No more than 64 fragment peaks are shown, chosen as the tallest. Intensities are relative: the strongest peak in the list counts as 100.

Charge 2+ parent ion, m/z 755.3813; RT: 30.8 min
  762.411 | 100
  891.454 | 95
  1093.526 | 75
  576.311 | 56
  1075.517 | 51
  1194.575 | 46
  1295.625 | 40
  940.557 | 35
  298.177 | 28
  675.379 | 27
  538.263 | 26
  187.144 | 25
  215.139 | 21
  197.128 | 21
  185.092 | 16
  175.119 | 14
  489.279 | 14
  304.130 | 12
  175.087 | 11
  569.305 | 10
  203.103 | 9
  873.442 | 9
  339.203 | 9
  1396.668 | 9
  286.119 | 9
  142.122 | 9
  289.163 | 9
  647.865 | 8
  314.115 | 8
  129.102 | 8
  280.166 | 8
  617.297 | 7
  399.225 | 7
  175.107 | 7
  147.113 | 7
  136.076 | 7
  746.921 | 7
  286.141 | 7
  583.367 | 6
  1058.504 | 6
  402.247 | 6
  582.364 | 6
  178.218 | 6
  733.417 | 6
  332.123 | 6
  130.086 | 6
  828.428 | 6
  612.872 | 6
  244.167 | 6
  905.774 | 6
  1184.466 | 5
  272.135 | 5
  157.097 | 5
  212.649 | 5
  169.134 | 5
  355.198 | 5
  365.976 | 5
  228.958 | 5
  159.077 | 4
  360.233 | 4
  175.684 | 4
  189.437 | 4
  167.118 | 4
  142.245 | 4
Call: LTTTW[Oxidation]ESVSSINR
How sure: fairly high, 90%
PTMs: oxidation on W5
Error: +0.6 ppm
Matched intensity: 75%
Protein: Proprotein convertase, P (Fjoh_0798, A5FLU4)
Species: Flavobacterium johnsoniae
Precursor neutral mass: 1508.748 Da
Assignments: y7 = 762.411; y8 = 891.454; y9 = 1093.526; y5 = 576.311; y9-H2O = 1075.517; y10 = 1194.575; y11 = 1295.625; b3-H2O = 298.177; y6 = 675.379; y9-H2O 2+ = 538.263; a2 = 187.144; b2 = 215.139; b2-H2O = 197.128; internal TT-H2O = 185.092; y1 = 175.119; y4 = 489.279; internal TW[Oxidation] = 304.130; internal TT = 203.103; y8-H2O = 873.442; y12 = 1396.668; internal TW[Oxidation]-H2O = 286.119; y2 = 289.163; internal W[Oxidation]E-H2O = 314.115; b4-H2O = 399.225; internal TT-CO = 175.107; y3 = 402.247; internal W[Oxidation]E = 332.123; y2-NH3 = 272.135

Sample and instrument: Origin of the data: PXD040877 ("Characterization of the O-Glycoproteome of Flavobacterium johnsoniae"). In terms of species, the sample is from Flavobacterium johnsoniae UW101. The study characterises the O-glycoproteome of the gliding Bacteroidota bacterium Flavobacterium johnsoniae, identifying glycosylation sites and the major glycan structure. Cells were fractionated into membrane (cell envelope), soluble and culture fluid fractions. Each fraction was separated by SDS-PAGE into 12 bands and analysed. Recorded for this sample: strain: UW101; extract: SDS-PAGE gel bands, trypsin digest. The digest was prepared with trypsin. The measurements were made on Orbitrap Fusion Lumos.